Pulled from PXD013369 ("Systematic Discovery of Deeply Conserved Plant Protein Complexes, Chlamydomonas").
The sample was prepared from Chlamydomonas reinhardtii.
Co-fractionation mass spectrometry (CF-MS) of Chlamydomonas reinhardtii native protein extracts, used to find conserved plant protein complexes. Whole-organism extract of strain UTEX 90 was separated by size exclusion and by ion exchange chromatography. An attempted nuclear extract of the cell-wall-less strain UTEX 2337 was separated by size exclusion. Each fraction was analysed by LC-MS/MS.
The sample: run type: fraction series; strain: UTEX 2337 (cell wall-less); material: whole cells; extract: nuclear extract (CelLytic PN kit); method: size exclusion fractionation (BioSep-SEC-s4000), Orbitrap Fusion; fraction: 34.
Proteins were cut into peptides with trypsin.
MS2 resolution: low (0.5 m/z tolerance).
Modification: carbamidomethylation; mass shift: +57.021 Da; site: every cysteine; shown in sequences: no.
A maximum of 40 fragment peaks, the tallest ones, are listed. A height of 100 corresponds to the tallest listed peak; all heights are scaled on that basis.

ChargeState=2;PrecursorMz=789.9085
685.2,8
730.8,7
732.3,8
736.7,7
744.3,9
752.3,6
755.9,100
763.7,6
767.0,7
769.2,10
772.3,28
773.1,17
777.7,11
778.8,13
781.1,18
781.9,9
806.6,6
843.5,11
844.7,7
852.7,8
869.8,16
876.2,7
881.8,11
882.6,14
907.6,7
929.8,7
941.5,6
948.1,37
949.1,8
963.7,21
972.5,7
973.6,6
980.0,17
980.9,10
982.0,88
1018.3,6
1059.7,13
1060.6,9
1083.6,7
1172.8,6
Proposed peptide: MFQLSEVDVAALAGK (good, 90%)
Modifications: none | Chemical formula: C70H115N17O22S | Error: -6.3 ppm | Intensity explained: 12% | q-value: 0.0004 | Protein match: Glutamyl-tRNA reductase (HemA, Q9FPR7) | Species: Chlamydomonas reinhardtii | Measured neutral mass: 1577.802 Da | Order not shown by the fragments: M1-Q3, D8-K15
Interpreted peaks: y8 744.3, precursor-H2O^2 781.1, y9 843.5, y10 972.5, y11 1059.7, y11 isotope 1060.6, y12 1172.8